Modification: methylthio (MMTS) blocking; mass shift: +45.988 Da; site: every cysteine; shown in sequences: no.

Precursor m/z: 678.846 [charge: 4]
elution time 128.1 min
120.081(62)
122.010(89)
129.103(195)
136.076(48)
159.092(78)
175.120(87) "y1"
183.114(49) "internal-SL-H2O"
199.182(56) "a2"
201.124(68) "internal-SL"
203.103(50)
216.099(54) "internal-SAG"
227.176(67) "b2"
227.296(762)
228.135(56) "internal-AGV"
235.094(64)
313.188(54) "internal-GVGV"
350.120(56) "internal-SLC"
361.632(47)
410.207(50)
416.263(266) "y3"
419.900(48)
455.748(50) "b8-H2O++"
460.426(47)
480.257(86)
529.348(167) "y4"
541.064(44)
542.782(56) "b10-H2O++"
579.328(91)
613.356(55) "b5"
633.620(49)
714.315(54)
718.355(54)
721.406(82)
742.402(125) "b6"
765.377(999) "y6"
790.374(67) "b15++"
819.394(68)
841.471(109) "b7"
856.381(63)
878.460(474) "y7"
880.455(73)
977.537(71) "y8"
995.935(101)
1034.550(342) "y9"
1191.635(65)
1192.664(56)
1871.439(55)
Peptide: ILKEEEVSSSLCSAGVGVISCIIQR
Match probability: 90%
Formula: C113H198N30O38S4 | Explained intensity: 57% | Cleavages seen: 12 of 24

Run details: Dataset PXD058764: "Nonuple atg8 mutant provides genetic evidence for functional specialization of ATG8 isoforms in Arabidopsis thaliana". Organism(s): Arabidopsis thaliana. Conditions of this sample: strain: Col-0; material: seedlings, 7-day-old; extract: streptavidin pull-down of biotinylated proteins, on-bead trypsin digest. Digest: trypsin. Instrument = Orbitrap Exploris 480; fragmentation = HCD.